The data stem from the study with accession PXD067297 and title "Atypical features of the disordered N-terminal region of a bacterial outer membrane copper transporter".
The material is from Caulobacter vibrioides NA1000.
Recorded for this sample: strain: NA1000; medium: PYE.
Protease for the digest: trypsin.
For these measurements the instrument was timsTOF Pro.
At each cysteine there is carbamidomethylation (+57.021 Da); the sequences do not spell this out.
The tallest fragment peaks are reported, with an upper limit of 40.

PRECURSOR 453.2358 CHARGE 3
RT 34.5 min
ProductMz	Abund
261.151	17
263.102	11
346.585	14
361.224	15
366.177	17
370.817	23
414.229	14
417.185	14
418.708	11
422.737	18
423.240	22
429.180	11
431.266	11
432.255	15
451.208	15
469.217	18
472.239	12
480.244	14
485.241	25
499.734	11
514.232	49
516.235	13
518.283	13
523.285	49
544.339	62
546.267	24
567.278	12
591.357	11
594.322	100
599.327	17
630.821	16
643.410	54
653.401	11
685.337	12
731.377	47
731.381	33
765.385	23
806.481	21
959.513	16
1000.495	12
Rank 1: PGIMDIHAYVGGK
Assignment confidence: 0.99
Modified residues: none; Chemical formula: C61H96N16O17S; Precursor error: -0.3 ppm; Cleavages seen: 8 of 12; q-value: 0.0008; Source protein: Histidinol-phosphate aminotransferase 1 (hisC1, Q9A671); Protein's organism: Caulobacter vibrioides
Fragment assignments:
261.151 → y(3)
523.285 → y(5)
594.322 → y(6)
731.381 → y(7)
422.737 → y(8)^2+
480.244 → y(9)^2+
630.821 → y(12)^2+
514.232 → b(5)
499.734 → b(9)^2+
414.229 → y(8)-NH3^2+
366.177 → DIH internal